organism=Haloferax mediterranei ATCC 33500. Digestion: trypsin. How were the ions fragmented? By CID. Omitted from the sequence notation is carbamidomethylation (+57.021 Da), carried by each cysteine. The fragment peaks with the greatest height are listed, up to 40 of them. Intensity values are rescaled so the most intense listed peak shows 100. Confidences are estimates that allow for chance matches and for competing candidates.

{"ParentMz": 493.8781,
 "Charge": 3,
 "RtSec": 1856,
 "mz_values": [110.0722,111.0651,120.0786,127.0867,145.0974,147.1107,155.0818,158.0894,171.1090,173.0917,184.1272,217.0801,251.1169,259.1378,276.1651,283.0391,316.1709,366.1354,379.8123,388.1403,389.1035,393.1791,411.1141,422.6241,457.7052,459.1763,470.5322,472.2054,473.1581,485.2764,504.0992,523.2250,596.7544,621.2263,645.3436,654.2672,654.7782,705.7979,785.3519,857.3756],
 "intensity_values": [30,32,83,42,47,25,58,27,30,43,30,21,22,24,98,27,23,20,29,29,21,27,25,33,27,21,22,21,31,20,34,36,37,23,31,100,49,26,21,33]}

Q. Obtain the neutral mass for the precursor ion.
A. 1478.612 Da, where the mass equals 3 times (m/z − 1.00728).

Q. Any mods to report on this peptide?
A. Modifications to report: none.

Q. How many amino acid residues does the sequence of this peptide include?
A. The peptide is 13 residues long.

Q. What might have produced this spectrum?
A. ATDFMEAHDADTR
Probability: 0.99

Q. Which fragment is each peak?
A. y11(2+) at 654.2672 | y2 at 276.1651 | immonium F at 120.0786 | b2-18 at 155.0818 | a2 at 145.0974 | b2 at 173.0917 | y10(2+) at 596.7544 | y9(2+) at 523.2250 | immonium H at 110.0722 | y1-17 at 158.0894 | y7(2+) at 393.1791 | y8(2+) at 457.7052 | y2-17 at 259.1378 | y7 at 785.3519 | int. TD at 217.0801

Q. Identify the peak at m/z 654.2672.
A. You are looking at y11(2+) at m/z 654.2672, which corresponds to the last 11 residues (DFMEAHDADTR), charge 2+.